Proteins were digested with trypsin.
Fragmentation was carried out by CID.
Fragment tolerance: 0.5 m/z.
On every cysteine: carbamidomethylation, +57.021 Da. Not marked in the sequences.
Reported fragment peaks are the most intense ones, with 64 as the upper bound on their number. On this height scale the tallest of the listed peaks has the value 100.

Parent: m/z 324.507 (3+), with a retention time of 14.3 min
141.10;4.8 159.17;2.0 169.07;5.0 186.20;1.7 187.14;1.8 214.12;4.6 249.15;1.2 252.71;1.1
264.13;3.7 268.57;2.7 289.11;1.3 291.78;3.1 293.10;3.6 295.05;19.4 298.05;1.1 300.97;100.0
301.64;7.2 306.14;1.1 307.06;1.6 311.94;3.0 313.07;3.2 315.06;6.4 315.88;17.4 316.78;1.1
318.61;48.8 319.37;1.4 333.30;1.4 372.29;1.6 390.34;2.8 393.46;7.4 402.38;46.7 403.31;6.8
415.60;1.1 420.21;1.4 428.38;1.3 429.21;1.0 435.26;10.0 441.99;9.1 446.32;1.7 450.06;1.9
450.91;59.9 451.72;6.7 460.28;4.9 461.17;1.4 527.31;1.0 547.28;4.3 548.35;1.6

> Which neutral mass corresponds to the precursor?
By the relation M = (m/z − 1.00728) × 3, M is 970.499 Da.

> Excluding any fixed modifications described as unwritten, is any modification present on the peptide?
None.

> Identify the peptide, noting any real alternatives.
APYIHTNR
Confidence in the match: 98%

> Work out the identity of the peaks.
264.13: y4²⁺, 402.38: y6²⁺, 450.91: y7²⁺, 300.97: y7³⁺, 169.07: b2, 291.78: b5²⁺, 441.99: y7-H2O²⁺, 295.05: y7-H2O³⁺, 141.10: a2, 318.61: precursor-H2O³⁺

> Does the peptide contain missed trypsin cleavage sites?
Zero.

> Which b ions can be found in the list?
b2 and b5.

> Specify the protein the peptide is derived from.
Elongation factor 1-gamma (A0A8W8I0T1), residues 179 to 186 (not unique: other genes encoding it, 5).